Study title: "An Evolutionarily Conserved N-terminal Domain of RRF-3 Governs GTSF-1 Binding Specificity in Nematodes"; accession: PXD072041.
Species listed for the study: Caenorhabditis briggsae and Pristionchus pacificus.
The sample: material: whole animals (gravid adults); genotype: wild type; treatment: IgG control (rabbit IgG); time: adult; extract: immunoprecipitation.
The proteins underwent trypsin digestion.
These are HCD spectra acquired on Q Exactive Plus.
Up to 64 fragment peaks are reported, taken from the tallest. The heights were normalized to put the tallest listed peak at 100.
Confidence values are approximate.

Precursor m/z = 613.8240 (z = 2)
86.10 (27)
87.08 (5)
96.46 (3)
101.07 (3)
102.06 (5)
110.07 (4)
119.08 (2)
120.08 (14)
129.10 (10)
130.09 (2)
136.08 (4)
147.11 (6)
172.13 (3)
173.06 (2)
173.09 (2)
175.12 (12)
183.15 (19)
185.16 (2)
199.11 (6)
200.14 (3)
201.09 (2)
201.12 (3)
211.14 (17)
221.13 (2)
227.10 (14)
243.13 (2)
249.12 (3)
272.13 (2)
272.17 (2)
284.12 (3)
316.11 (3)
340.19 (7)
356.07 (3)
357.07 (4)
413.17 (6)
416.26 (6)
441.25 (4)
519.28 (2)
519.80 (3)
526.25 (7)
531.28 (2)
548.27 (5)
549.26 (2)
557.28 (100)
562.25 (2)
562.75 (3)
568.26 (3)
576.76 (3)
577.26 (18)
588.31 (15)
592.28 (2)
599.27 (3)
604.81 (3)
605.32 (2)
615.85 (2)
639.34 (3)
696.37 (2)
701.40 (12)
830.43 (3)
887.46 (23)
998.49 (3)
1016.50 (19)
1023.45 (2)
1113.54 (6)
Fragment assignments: 175.12: y1 | 416.26: y3 | 531.28: y4 | 588.31: y5 | 701.40: y6 | 830.43: y7 | 887.46: y8 | 1016.50: y9 | 1113.54: y10 | 557.28: y10²⁺ | 211.14: b2 | 340.19: b3 | 526.25: b5 | 639.34: b6 | 998.49: y9-H2O | 548.27: y10-H2O²⁺ | 183.15: a2 | 605.32: p-NH3²⁺ | 173.06: internal GD | 199.11: internal PE-CO | 227.10: internal PE | 243.13: internal EL | 284.12: internal PEG | 316.11: internal EGE | 413.17: internal PEGE | 86.10: imm(L/I) | 101.07: imm(Q) | 102.06: imm(E)
Matches: {"LPEGELGDQIR": "99%"}
Molecular formula: C52H87N15O19; Calculated monoisotopic mass: 1225.6303 Da; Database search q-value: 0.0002; Species: Pristionchus pacificus; Order not fixed by the main ion series: Q9-I10